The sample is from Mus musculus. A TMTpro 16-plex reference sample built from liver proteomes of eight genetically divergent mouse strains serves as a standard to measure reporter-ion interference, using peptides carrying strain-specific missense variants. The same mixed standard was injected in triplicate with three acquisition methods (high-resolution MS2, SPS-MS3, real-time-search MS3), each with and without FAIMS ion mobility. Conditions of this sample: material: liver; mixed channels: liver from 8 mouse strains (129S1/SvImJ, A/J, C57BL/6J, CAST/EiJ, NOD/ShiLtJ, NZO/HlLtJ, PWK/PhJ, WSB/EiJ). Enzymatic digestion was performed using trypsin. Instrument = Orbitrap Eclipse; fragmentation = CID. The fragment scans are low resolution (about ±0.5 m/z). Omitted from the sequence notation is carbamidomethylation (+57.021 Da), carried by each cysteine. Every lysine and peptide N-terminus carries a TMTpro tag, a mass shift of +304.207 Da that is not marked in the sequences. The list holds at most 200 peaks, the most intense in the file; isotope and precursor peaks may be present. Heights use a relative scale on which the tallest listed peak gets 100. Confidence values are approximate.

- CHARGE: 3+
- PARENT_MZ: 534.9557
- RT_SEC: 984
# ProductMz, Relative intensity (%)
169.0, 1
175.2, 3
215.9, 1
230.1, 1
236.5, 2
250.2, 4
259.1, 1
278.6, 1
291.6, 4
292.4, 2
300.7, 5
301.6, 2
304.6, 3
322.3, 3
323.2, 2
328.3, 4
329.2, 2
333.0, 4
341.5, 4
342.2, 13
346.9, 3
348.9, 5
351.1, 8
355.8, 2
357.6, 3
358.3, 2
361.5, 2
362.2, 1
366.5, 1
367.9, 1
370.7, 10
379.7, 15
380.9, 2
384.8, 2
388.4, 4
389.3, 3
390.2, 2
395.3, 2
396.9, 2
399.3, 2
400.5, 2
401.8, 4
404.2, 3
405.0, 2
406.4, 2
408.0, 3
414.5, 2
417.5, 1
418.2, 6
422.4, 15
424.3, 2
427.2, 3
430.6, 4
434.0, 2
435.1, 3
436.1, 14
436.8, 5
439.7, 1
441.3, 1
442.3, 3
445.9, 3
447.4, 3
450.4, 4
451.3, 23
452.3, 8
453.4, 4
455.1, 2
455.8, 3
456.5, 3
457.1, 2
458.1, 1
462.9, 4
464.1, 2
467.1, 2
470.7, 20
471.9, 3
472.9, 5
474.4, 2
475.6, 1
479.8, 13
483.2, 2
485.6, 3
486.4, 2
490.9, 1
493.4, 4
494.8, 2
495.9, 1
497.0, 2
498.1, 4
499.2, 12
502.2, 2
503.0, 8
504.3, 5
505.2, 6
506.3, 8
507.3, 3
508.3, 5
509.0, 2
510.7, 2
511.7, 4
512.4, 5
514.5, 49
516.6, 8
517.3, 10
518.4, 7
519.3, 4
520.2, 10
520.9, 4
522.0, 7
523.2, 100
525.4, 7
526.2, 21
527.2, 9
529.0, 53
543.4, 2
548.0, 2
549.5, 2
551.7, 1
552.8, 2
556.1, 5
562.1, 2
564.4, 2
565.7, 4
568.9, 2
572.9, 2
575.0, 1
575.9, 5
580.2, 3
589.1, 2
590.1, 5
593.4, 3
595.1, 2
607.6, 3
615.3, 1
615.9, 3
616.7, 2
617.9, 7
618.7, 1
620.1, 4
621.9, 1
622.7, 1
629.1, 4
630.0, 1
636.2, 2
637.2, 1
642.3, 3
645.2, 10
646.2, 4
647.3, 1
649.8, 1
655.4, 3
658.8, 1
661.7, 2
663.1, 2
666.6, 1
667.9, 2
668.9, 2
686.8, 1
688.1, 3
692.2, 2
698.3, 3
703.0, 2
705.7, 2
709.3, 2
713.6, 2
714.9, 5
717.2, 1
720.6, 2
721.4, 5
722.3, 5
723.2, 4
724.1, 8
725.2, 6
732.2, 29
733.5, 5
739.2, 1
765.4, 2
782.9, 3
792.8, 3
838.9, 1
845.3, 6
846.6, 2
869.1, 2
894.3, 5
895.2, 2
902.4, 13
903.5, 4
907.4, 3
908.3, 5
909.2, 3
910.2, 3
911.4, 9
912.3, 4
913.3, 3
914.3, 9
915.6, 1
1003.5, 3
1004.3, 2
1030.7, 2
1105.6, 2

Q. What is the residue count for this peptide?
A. It contains 12 residues.

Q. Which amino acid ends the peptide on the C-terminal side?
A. R (arginine).

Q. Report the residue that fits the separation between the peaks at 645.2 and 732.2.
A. Spacing 87.0 -> serine (S), residue mass 87.0.

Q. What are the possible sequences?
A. {"GHTTGLSLNNER": 0.99}

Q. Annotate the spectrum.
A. 418.2 is y3, 645.2 is y5, 732.2 is y6, 845.3 is y7, 902.4 is y8, 1003.5 is y9, 499.2 is b2, 379.7 is b5(2+), 436.1 is b6(2+), 479.8 is b7(2+), 470.7 is b7-H2O(2+), 529.0 is parent-H2O(3+), 646.2 is y5 M+1, 903.5 is y8 M+1

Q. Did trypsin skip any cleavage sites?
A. There are none.

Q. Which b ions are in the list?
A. b2, b5, b6 and b7.